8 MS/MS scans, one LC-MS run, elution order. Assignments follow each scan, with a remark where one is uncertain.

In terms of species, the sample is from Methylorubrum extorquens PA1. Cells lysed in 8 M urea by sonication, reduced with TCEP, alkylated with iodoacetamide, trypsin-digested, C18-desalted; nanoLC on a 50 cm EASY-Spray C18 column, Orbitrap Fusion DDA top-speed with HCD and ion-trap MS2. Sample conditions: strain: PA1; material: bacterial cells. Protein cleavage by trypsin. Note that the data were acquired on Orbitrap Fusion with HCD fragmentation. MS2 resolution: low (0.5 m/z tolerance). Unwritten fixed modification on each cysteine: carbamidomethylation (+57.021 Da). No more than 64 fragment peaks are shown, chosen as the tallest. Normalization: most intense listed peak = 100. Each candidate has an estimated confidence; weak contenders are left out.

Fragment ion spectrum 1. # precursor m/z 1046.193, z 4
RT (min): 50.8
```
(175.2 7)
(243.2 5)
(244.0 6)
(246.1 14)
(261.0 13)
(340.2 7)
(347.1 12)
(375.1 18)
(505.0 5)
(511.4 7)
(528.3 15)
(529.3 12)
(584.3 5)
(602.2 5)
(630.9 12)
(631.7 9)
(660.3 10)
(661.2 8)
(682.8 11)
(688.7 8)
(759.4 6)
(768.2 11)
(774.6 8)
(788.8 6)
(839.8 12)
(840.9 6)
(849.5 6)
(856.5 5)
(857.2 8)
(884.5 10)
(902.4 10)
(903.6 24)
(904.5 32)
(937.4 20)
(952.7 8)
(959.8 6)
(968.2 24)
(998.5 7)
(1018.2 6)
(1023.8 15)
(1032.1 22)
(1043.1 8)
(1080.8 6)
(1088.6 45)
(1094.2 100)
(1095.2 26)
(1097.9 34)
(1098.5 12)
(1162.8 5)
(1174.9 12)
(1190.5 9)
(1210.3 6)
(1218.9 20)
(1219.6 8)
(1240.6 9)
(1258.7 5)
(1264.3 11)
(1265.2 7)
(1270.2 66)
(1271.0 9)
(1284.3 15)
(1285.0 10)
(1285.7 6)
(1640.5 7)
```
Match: no reliable match
Precursor neutral mass: 4180.743 Da

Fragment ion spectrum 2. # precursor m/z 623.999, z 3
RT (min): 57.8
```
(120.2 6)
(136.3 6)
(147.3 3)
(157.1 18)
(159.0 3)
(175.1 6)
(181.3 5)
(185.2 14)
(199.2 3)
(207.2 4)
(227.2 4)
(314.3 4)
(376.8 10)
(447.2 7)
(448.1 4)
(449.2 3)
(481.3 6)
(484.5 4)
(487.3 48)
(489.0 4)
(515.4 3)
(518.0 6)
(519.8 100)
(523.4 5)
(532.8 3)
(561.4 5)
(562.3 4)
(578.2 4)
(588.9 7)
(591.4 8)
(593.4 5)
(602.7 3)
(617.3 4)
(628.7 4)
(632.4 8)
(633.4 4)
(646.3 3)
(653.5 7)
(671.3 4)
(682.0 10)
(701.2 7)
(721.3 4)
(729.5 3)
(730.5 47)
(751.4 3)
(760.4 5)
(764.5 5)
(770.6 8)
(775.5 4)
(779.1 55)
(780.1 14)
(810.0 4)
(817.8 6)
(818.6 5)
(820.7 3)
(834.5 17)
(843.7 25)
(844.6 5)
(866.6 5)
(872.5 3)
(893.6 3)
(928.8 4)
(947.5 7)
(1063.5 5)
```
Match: AIEPPGETVANAELFRR
Match confidence: 99%
Theoretical neutral mass: 1868.9745 Da
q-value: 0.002
Protein match: Putative molybdopterin oxidoreductase (TK0001_4093, A0A2N9ATN1)
Precursor neutral mass: 1868.975 Da
Explained peaks: 120.2: immonium F | 157.1: a(2) or y(1)-H2O | 175.1: y(1) | 185.2: b(2) | 487.3: y(13)^3 | 489.0: y(8)^2 | 519.8: y(14)^3 | 588.9: y(10)^2 | 591.4: y(4) | 653.5: y(11)^2 | 682.0: y(12)^2 | 730.5: y(13)^2 | 770.6: b(15)^2 | 779.1: y(14)^2 | 834.5: y(15)-H2O^2 | 843.7: y(15)^2

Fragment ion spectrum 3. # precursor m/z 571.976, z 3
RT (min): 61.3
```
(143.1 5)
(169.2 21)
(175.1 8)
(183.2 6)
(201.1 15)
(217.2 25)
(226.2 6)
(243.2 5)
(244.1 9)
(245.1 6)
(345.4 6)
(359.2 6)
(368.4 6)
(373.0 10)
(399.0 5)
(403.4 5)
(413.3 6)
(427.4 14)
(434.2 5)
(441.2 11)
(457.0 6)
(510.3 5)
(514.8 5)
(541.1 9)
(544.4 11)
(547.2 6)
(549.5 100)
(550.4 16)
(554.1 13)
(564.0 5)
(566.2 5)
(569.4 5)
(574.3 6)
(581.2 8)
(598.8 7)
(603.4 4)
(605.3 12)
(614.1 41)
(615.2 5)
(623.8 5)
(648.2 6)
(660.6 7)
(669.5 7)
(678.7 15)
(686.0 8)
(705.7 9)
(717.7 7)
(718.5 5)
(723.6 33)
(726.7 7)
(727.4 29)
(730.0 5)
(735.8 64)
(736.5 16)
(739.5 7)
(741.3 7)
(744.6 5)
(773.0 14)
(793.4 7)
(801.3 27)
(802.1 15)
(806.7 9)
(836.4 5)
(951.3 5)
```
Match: IMNEEPFGPIAAIRR
Match confidence: 98%
Theoretical neutral mass: 1712.9032 Da
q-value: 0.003
Precursor neutral mass: 1712.906 Da
Explained peaks: 175.1: y(1) | 217.2: a(2) | 359.2: b(3) | 399.0: y(7)^2 | 427.4: y(8)^2 | 549.5: y(10)^2 | 569.4: y(5)-NH3 | 605.3: y(11)-NH3^2 or y(11)-H2O^2 | 614.1: y(11)^2 | 678.7: y(12)^2 | 735.8: y(13)^2 | 801.3: y(14)^2

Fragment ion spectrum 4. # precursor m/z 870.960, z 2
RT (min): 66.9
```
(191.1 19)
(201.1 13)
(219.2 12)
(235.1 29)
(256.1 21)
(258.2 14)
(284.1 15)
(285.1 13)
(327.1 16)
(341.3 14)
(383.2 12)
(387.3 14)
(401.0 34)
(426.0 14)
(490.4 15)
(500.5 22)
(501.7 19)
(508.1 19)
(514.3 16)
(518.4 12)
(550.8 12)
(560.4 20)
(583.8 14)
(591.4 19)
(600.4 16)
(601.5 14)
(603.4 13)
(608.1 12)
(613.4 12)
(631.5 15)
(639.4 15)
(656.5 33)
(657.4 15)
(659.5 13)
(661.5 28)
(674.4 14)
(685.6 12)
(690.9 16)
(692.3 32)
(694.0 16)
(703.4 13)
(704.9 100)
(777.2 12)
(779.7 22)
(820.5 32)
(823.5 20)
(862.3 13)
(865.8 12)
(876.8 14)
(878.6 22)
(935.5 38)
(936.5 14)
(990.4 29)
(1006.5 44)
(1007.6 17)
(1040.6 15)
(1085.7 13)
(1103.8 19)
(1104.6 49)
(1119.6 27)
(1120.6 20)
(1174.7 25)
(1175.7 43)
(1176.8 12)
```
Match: no confident match
Precursor neutral mass: 1739.905 Da

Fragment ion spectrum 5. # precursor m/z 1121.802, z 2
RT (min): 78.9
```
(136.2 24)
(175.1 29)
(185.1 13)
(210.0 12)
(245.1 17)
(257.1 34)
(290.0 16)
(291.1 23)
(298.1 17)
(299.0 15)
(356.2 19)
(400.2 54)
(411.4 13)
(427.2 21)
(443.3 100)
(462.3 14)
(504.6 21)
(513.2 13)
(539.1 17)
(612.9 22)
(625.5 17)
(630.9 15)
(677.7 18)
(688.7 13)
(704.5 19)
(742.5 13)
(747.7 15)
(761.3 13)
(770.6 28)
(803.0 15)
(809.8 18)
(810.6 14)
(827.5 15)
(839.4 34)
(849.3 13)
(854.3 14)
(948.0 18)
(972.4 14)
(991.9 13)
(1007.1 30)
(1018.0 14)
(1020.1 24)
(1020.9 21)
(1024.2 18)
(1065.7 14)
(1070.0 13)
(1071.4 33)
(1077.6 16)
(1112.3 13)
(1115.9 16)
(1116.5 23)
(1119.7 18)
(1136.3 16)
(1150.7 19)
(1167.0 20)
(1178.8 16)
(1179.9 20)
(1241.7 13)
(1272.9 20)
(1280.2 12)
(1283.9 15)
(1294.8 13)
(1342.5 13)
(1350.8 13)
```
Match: no reliable match
Precursor neutral mass: 2241.589 Da

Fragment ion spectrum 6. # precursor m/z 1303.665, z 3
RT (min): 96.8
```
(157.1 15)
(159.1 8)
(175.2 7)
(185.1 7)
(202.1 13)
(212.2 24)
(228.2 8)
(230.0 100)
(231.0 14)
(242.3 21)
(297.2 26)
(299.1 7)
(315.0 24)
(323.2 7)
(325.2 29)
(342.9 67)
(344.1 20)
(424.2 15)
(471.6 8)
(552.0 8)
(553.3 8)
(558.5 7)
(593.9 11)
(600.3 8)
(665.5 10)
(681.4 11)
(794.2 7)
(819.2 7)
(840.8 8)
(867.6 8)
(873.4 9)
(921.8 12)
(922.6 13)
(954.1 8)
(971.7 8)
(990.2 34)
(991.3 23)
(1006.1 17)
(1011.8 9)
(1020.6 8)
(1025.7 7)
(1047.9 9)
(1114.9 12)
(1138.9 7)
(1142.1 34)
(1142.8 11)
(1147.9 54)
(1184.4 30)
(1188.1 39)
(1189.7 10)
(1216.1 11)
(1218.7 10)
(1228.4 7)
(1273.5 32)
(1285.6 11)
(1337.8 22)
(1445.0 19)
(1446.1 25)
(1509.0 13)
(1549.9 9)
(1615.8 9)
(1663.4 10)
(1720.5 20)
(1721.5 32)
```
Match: no confident match
Precursor neutral mass: 3907.973 Da

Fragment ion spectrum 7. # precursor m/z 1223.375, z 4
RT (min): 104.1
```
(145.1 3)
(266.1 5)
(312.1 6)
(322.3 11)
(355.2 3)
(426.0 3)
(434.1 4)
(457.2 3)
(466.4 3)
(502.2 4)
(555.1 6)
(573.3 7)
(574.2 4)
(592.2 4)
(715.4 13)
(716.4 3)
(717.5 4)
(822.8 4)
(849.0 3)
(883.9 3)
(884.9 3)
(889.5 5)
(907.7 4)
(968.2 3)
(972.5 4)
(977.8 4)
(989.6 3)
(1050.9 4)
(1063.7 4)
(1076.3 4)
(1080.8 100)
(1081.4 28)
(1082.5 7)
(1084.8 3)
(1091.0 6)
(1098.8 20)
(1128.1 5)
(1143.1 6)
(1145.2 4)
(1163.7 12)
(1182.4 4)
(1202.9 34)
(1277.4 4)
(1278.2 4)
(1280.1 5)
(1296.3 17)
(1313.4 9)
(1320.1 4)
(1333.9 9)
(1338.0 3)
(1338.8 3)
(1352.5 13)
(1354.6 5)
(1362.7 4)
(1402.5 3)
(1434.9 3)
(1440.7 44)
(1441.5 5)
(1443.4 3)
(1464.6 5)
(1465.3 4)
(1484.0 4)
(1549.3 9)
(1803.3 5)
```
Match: none found
Precursor neutral mass: 4889.471 Da

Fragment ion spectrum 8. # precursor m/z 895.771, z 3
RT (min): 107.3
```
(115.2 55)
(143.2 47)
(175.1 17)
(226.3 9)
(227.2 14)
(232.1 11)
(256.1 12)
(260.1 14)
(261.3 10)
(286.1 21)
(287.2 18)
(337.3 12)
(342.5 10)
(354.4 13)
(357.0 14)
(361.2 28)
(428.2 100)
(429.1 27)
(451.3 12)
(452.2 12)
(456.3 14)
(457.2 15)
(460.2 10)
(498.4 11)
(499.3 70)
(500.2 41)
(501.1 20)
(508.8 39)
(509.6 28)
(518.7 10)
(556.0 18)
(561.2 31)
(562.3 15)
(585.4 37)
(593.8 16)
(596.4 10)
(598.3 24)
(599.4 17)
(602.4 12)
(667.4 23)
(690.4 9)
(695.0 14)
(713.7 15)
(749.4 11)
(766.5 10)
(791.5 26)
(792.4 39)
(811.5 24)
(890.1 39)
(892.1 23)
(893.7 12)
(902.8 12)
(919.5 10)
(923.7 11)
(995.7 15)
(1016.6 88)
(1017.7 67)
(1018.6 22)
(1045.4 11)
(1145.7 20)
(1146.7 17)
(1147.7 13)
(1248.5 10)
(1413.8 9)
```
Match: unassigned
Precursor neutral mass: 2684.291 Da